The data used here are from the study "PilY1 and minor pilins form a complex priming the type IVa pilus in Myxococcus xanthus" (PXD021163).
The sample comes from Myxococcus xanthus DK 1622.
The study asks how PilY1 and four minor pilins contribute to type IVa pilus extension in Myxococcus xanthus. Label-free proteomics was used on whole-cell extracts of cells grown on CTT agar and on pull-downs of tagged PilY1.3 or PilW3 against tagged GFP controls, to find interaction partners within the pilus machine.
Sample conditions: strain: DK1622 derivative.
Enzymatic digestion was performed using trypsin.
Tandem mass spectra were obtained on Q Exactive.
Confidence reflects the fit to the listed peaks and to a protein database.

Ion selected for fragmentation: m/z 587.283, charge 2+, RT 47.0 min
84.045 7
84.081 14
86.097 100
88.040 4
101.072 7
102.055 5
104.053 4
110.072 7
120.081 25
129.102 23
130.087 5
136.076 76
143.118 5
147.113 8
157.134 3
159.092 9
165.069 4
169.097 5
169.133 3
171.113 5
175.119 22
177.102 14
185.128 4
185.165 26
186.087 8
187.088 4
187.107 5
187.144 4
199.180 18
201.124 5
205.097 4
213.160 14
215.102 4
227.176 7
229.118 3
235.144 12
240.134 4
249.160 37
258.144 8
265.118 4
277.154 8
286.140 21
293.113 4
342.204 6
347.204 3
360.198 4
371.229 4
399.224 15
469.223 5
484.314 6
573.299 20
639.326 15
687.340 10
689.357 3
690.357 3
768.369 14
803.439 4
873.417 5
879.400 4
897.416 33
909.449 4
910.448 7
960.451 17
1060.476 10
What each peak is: 175.12 -> y1, 469.22 -> y3, 639.33 -> y5, 768.37 -> y6, 897.42 -> y7, 1060.48 -> y8, 277.15 -> b2, 879.40 -> y7-H2O, 687.34 -> b6-H2O, 249.16 -> a2, 143.12 -> int GL-CO, 171.11 -> int GL, 265.12 -> int YE-CO, 293.11 -> int YE, 84.05 -> imm E-H2O, 86.10 -> imm L/I, 102.06 -> imm E, 104.05 -> imm M, 136.08 -> imm Y
Candidate: LYEEGLMYR
How sure: 0.99
Next best: none found
PTMs: none
Formula: C53H80N12O16S
Monoisotopic mass: 1172.5536 Da
Protein match: Valine--tRNA ligase (valS, Q1D3Z2)
Position in protein: 166-174